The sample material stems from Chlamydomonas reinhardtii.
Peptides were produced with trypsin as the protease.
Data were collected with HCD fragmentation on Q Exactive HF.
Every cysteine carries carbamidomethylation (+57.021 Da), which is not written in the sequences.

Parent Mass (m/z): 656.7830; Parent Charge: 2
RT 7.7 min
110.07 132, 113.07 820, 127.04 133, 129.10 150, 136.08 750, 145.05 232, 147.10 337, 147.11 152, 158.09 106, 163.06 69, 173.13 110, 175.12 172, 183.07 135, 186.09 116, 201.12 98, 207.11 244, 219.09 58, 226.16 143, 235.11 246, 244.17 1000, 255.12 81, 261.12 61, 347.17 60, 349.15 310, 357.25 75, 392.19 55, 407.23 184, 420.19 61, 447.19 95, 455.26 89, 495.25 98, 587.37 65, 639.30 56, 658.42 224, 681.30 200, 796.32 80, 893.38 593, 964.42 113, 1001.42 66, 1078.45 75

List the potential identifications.
YANAPDSATSCR, probability 0.99

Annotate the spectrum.
* 136.08 = Imm-Y
* 158.09 = y1-NH3
* 175.12 = y1
* 207.11 = a2
* 235.11 = b2
* 349.15 = b3
* 392.19 = a4
* 420.19 = b4
* 447.19 = y8^2
* 681.30 = y6
* 796.32 = y7
* 893.38 = y8
* 964.42 = y9
* 1078.45 = y10

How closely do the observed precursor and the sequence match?
m/z (calc) = 656.7830; error = +0.1 ppm.

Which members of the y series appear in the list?
y1, y6, y7, y8, y9 and y10.

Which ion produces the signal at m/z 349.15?
The ion at m/z 349.15 is b3, corresponding to the first 3 residues (YAN), charge 1+.